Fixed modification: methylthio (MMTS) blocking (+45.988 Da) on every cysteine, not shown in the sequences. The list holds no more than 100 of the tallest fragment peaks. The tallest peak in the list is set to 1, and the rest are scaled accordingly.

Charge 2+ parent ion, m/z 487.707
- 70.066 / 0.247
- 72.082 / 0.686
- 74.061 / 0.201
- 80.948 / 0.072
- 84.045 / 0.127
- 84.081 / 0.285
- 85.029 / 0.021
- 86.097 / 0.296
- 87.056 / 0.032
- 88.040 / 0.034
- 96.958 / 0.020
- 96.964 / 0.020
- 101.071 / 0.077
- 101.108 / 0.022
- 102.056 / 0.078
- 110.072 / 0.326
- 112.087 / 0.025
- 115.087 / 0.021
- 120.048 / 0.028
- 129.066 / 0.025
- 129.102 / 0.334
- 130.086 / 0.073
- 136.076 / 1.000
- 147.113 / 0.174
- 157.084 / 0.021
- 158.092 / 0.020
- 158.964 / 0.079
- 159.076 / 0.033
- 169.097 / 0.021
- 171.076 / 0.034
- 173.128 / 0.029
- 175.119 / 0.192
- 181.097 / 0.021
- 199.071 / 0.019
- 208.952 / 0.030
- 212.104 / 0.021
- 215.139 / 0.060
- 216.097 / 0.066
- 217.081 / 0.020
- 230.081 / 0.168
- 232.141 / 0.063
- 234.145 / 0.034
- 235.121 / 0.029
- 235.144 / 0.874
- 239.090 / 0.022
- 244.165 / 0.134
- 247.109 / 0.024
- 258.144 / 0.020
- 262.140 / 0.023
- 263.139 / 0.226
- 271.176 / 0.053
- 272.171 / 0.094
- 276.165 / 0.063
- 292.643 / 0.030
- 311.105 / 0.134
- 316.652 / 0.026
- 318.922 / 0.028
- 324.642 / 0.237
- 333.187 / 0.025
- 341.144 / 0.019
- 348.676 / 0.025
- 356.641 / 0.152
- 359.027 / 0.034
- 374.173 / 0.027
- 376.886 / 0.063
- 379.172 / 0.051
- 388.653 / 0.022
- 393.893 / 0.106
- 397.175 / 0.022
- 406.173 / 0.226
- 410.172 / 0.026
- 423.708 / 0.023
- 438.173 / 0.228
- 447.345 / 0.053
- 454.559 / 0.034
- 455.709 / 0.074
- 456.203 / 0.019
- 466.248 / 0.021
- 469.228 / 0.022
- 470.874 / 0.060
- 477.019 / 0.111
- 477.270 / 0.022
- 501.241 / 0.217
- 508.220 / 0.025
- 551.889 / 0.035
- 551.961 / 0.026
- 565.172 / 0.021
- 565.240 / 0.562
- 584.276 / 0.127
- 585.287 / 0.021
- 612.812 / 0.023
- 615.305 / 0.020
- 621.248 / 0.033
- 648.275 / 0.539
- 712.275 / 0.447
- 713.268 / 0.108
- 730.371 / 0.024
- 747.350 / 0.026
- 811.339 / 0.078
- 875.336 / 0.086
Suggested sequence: VYM[Oxidation]GEM[Oxidation]GR
How sure: very high
Modified residues: oxidation on M3 and oxidation on M6
Molecular formula: C39H63N11O14S2
Share of listed intensity explained: 58%
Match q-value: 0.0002
Protein: NADPH--cytochrome P450 reductase (POR, P16435)
Position in protein: 258-265
Order not fixed by the main ion series: none
What each peak is: Imm-V at 72.082 | Imm-E-H2O at 84.045 | Imm-E at 102.056 | Imm-R-NH3 at 112.087 | Imm-Y at 136.076 | y1-NH3 at 158.092 | y1 at 175.119 | y2 at 232.141 | a2 at 235.144 | b2 at 263.139 | int YM[Oxidation] at 311.105 | y6-CH4SO^2 at 324.642 | y6^2 at 356.641 | y3 at 379.172 | y7-CH4SO^2 at 406.173 | b3 at 410.172 | y7^2 at 438.173 | p-CH4SO^2 at 455.709 | y5-CH4SO at 501.241 | y4 at 508.220 | y5 at 565.240 | y6-CH4SO at 648.275 | y6 at 712.275 | y7-CH4SO at 811.339 | y7 at 875.336

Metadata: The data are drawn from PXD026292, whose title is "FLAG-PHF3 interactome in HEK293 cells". The sample analysed here came from Homo sapiens. Digest: trypsin. Mass spectrometer Q Exactive, fragmentation HCD.